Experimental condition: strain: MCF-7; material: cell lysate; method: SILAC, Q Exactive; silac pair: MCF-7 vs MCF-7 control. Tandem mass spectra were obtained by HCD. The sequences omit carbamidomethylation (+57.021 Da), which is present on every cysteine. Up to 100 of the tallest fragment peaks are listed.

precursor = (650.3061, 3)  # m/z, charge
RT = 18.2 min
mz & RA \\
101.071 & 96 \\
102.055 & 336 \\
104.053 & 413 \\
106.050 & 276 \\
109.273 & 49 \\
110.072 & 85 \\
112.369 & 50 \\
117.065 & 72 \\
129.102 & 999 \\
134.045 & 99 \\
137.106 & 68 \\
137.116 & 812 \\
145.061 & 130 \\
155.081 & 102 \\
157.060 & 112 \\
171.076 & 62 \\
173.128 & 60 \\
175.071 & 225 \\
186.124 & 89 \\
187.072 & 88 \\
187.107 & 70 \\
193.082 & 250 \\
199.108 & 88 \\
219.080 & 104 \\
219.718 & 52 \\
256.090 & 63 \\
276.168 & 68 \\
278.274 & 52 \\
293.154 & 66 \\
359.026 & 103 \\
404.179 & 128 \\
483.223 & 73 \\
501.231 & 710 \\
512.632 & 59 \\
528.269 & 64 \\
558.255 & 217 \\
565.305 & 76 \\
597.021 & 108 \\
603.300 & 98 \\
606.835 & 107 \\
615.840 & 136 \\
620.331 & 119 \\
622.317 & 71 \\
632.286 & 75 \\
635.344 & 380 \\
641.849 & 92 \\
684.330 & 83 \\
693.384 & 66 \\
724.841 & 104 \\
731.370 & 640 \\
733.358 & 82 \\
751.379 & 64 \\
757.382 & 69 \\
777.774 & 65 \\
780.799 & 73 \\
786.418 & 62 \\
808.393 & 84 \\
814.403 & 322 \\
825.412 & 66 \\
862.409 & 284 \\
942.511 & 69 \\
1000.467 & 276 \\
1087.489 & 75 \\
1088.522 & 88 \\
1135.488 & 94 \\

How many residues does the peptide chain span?
Number of residues: 21.

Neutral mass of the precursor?
The m/z less the proton mass (1.00728), all multiplied by 3, is 1947.896 Da.

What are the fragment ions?
106.050 y1 | 193.082 y2 | 404.179 y5 | 501.231 y6 | 558.255 y7 | 757.382 y9 | 814.403 y10 | 1000.467 y12 | 1087.489 y13 | 603.300 b6 | 731.370 b7 | 862.409 b8 | 1135.488 b11 | 724.841 b15^2+ | 175.071 y2-H2O | 483.223 y6-H2O | 528.269 b5-H2O | 293.154 b6-H2O^2+ | 117.065 int(SG-CO) | 145.061 int(SG) | 155.081 int(GP) | 186.124 int(GK) | 187.072 int(GE) | 219.080 int(MS) | 101.071 immonium Q | 102.055 immonium E | 104.053 immonium M

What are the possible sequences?
KTTQSGQMSGEGKAGPPGGSS
ID confidence: secure, 99%

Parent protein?
Cleavage and polyadenylation specificity factor subunit 6 (CPSF6, Q16630), residues 173 to 193.

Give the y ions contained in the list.
y1, y2, y5, y6, y7, y9, y10, y12 and y13.